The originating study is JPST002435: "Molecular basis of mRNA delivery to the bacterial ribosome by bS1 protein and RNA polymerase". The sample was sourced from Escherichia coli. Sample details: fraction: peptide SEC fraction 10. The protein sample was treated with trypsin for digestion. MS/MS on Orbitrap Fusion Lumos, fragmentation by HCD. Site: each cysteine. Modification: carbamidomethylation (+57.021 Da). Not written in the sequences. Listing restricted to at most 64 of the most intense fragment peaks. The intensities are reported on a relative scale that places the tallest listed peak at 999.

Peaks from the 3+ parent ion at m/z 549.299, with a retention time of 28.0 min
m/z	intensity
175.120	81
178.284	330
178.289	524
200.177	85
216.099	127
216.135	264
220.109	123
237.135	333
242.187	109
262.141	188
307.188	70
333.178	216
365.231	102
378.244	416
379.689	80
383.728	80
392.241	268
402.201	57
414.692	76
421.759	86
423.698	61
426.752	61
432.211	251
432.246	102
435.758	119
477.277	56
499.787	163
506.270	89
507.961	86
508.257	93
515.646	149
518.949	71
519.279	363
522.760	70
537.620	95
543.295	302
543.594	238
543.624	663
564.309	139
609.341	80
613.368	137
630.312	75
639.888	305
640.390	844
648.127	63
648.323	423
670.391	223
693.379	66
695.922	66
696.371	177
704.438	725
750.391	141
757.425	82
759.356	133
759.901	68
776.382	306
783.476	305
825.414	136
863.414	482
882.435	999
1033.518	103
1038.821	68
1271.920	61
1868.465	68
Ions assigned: y2 at 262.141 | y3 at 333.178 | y4 at 432.246 | y5 at 519.279 | y6 at 648.323 | y7 at 776.382 | y8 at 863.414 | y8(2+) at 432.211 | y10 at 1033.518 | b5 at 613.368 | b5(2+) at 307.188 | b6 at 670.391 | b7 at 783.476 | b7(2+) at 392.241 | b8(2+) at 435.758 | b9(2+) at 499.787 | b10(2+) at 564.309 | b14(2+) at 750.391 | y6-H2O at 630.312 | y7-NH3 at 759.356 | y7-H2O(2+) at 379.689 | y8-NH3(2+) at 423.698 | y10-H2O(2+) at 508.257 | b7-NH3(2+) at 383.728 | b8-H2O(2+) at 426.752 | precursor-H2O(3+) at 543.295 | precursor-NH3(3+) at 543.624 | internal SQ at 216.099
ID: KKNELGLSQESVADK
ID confidence: 99%
Molecular formula: C69H120N20O26 | Calculated mass: 1644.8683 Da | Backbone bonds with an ion: 10 of 14 | Protein: Phage repressor protein CI (ECs_0274, Q8X7M5) | Residues the ladder does not order: K1-L5